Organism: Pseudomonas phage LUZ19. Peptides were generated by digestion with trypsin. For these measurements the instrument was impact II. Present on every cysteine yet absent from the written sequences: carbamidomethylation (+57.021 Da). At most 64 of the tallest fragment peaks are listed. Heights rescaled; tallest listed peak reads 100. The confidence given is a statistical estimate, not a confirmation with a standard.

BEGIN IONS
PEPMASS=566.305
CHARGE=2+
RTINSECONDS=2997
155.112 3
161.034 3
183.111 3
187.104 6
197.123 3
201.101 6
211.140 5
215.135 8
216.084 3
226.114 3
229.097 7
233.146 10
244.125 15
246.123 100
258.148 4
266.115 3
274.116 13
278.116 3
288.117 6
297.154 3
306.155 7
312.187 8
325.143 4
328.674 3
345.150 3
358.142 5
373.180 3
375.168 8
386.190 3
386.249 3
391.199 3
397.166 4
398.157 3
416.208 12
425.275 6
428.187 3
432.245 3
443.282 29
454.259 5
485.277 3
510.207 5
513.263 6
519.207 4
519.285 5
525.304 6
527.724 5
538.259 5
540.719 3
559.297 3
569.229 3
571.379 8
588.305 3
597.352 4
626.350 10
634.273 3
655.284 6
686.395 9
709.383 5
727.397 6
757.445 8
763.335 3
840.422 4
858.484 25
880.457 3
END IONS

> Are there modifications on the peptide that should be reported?
Nope.

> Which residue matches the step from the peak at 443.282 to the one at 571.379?
The residue mass of lysine (K) is 128.095, which matches the gap of 128.097.

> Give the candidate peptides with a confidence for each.
#1 CITADKPLTL | confident

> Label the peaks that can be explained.
233.15 y2, 443.28 y4, 571.38 y5, 686.40 y6, 757.45 y7, 858.48 y8, 274.12 b2, 375.17 b3, 215.14 y2-H2O, 425.28 y4-H2O, 428.19 b4-H2O, 246.12 a2, 211.14 internal-PL, 244.13 internal-DK, 288.12 internal-TAD, 312.19 internal-PLT, 416.21 internal-TADK, 454.26 internal-DKPL

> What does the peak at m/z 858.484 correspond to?
The ion y8 accounts for m/z 858.484: the last 8 residues (TADKPLTL), charge 1+.

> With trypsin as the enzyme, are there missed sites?
The peptide contains none.